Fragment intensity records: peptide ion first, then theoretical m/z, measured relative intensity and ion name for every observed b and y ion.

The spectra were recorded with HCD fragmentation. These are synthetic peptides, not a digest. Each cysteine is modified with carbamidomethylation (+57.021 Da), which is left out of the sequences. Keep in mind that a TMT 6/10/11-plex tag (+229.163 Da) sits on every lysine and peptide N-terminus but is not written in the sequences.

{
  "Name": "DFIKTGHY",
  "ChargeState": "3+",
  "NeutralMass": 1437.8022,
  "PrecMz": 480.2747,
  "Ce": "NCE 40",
  "mass": [182.081,319.140,345.197,376.162,417.737,477.209,481.807,492.266,532.331,560.842,605.350,629.371,834.467],
  "ab": [13.00,22.00,29.00,4.00,1.00,3.00,56.01,38.99,45.00,100.00,10.00,3.00,1.00],
  "label": ["y1","y2","b1","y3","y5^2+","y4","b4^2+","b2","b5^2+","b6^2+","b3","b7^2+","y5"]
}

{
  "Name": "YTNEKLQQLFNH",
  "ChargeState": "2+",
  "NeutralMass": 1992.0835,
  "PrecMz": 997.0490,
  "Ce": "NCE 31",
  "mass": [156.077,270.120,393.234,417.188,494.281,530.272,604.358,668.387,732.417,737.367,786.389,788.959,862.493,919.514,1094.625,1207.709,1256.731,1335.767,1463.826,1576.910,1600.865,1723.978,1838.021],
  "ab": [22.00,18.01,10.00,14.00,5.00,8.00,4.00,10.00,45.00,5.00,3.00,52.98,41.99,100.00,7.00,7.00,5.00,8.00,10.00,6.00,3.00,5.00,5.00],
  "label": ["y1","y2","b1","y3","b2","y4","b6^2+","b7^2+","b8^2+","b4","y6","b9^2+","b10^2+","b11^2+","b5","b6","y8","b7","b8","b9","y11","b10","b11"]
}

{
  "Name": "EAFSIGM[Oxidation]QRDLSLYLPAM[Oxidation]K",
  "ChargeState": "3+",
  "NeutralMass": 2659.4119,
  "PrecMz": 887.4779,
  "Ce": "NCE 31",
  "mass": [346.204,359.213,376.276,430.250,577.318,690.843,691.401,777.434,804.485,847.443,928.974,985.516],
  "ab": [33.33,33.33,33.33,16.66,16.66,33.33,100.00,16.66,16.66,33.33,50.00,83.35],
  "label": ["y4^2+","b1","y1","b2","b3","b10^2+","y4","b5","y5","b13^2+","b14^2+","b15^2+"]
}

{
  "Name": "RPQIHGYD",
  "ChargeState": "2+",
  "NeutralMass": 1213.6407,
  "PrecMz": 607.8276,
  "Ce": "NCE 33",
  "mass": [297.108,362.737,386.271,431.266,459.777,491.188,541.309,604.273,611.383,724.467,829.384,861.526,918.547],
  "ab": [3.00,4.00,25.00,100.00,100.00,28.00,93.02,4.00,7.00,17.00,17.00,10.00,4.00],
  "label": ["y2","b4^2+","b1","b5^2+","b6^2+","y4","b7^2+","y5","b3","b4","y7","b5","b6"]
}

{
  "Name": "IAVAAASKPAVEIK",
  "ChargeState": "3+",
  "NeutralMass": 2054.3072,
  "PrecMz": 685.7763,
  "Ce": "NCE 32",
  "mass": [343.254,376.276,414.291,443.284,489.360,513.360,584.397,585.884,618.402,621.913,634.411,655.434,665.429,669.929,700.948,717.471,719.463,726.471,736.466,771.985,783.985,788.508,813.503,821.519,840.527,857.037,885.561],
  "ab": [32.25,19.36,22.58,3.23,19.36,22.58,12.90,100.00,19.36,9.68,3.23,12.90,16.13,16.13,16.13,12.90,12.90,9.68,19.36,38.72,25.81,3.23,6.45,25.81,9.68,61.28,74.17],
  "label": ["b1","y1","b2","y6^2+","y2","b3","b4","b8^2+","y3","y7^2+","b9^2+","b5","y8^2+","b10^2+","y9^2+","y4","b11^2+","b6","y10^2+","y11^2+","b12^2+","y5","b7","y12^2+","b13^2+","y13^2+","y6"]
}

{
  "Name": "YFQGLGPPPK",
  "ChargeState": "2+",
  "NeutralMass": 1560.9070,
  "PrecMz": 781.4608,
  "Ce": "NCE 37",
  "mass": [376.276,393.234,473.328,540.302,570.381,667.434,668.361,724.456,725.382,837.540,838.466,894.561,895.488,992.540,1022.620,1089.593,1169.688],
  "ab": [47.00,87.01,56.98,48.00,100.00,93.99,35.01,77.00,75.98,9.00,48.00,25.00,91.99,8.00,8.00,1.00,11.00],
  "label": ["y1","b1","y2","b2","y3","y4","b3","y5","b4","y6","b5","y7","b6","b7","y8","b8","y9"]
}

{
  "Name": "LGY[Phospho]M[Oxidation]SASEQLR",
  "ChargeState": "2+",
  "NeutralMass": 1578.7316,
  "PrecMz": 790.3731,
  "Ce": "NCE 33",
  "mass": [175.119,288.203,343.254,400.276,416.262,545.304,632.336,643.305,703.373,877.373,948.410,1035.442,1164.485,1237.492,1292.543,1405.627],
  "ab": [100.00,23.00,93.02,24.00,56.01,15.00,21.00,20.00,28.00,3.00,11.00,4.00,11.00,13.00,7.00,9.00],
  "label": ["y1","y2","b1","b2","y3","y4","y5","b3","y6","b5","b6","b7","b8","y10","b9","b10"]
}